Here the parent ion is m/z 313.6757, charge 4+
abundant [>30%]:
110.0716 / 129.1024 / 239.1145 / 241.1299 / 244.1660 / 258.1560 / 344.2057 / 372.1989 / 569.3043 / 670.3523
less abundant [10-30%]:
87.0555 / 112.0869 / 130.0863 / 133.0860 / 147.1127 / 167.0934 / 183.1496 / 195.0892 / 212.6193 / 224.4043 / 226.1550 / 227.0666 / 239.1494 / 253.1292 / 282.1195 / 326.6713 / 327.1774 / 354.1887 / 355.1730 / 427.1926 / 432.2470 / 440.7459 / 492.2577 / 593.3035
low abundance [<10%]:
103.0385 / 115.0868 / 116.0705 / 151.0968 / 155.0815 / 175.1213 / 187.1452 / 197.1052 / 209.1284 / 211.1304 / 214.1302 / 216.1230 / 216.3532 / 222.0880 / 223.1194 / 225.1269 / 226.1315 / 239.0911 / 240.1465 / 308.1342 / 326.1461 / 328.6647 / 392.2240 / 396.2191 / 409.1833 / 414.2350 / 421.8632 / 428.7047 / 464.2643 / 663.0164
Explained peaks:
147.1127  y1
244.1660  y2
432.2470  y4
569.3043  y5
670.3523  y6
392.2240  y7^2
440.7459  y8^2
258.1560  b2
372.1989  b3
129.1024  y1-18
130.0863  y1-17
226.1550  y2-18
414.2350  y4-18
326.6713  y6-18^2
240.1465  b2-18
241.1299  b2-17
354.1887  b3-18
355.1730  b3-17
344.2057  a3
239.1145  int TH
308.1342  int THS-18
326.1461  int THS
427.1926  int THST
87.0555  imm(N)
110.0716  imm(H)
112.0869  imm(R-17)
Peptide call: TRNPLTHSTPK
Confidence: 99%
Close rivals: none
Elemental formula: C53H90N18O17; Theoretical neutral mass: 1250.6731 Da; Precursor error: +0.4 ppm; Matched intensity: 71%; Bonds covered: 8 of 10; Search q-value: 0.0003; From protein: Large ribosomal subunit protein eL8A (RPL8A, P17076); Protein's organism: Saccharomyces cerevisiae; Order not shown by the fragments: T1-R2, S8-T9

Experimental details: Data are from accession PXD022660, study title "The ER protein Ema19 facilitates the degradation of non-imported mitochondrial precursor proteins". The study's record names Chlamydomonas reinhardtii and Saccharomyces cerevisiae. Experimental condition: material: cell lysate; medium: full medium with 2% glucose; extract: GFP-Trap co-immunoprecipitation, on-bead tryptic digest. For digestion, trypsin was used. Spectra were acquired on Q Exactive HF. Fragment peaks have been charge-reduced to 1+ wherever their charge could be determined.